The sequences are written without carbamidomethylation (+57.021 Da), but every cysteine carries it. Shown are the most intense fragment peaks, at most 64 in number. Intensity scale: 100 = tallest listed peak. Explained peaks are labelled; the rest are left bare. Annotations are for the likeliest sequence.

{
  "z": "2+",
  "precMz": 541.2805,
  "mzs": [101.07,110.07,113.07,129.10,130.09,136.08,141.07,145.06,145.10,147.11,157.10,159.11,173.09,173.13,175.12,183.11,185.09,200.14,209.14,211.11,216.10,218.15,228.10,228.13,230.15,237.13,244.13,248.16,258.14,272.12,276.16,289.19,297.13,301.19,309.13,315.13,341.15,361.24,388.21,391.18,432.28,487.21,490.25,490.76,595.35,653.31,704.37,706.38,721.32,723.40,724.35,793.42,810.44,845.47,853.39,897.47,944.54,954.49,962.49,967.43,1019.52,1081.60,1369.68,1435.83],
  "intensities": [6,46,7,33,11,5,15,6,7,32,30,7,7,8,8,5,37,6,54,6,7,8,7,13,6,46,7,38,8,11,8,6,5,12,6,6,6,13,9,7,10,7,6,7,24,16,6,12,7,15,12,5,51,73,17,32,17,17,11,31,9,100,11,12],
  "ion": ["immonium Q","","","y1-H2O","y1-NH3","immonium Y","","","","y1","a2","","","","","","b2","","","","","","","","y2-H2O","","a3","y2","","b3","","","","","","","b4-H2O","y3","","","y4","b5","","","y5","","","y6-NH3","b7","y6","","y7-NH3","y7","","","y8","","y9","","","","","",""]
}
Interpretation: [Delta:H(2)C(2)]-TGSSQYAITK - leaning
Precursor neutral mass: 1080.546 Da

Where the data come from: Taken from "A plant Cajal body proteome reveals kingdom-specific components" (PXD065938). This one is from Nicotiana benthamiana. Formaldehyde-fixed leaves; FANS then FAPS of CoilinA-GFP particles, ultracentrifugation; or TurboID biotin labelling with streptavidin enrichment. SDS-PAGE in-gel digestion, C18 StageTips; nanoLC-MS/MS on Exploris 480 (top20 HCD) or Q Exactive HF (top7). Sample conditions: material: leaf nuclear fractions and isolated Cajal bodies; extract: fluorescence-activated sorted nuclei and particles, crosslink reversed; method: label-free, Orbitrap Exploris 480, top20 HCD; pooled peak list. The protease here was trypsin. Fragment peaks have been charge-reduced to 1+ wherever their charge could be determined.